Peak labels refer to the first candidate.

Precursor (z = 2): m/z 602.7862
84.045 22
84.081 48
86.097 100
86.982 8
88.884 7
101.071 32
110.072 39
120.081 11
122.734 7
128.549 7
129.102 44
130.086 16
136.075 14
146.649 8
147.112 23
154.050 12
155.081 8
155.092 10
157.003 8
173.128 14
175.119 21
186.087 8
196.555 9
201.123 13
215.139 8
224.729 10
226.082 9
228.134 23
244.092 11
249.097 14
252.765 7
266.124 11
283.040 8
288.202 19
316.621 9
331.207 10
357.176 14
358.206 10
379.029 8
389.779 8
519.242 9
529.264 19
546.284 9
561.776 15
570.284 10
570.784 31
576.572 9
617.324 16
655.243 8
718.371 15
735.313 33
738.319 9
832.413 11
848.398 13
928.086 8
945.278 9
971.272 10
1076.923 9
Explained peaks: 86.10: immonium L/I; 84.08: immonium K-17; 129.10: y1-18; 735.31: y6; 101.07: immonium Q; 147.11: y1; 228.13: b2; 84.05: immonium E-18; 130.09: y1-17; 357.18: b3; 848.40: y7; 519.24: y4
Best hit: INELSEEDQK
Chance of being right: 0.95
PTMs: none; Chemical formula: C49H81N13O22; Theoretical neutral mass: 1203.5619 Da; Error: -3.4 ppm; Cleavages seen: 5 of 9; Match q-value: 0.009; Residues whose order the peaks leave open: I1-N2, S5-E6, E7-Q9

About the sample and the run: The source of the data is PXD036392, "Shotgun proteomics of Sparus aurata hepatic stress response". Biological source: Sparus aurata. Sample details: material: liver; trial: net handling; time: 45 days. The peptides come from proteins digested with trypsin. Data acquired on Q Exactive.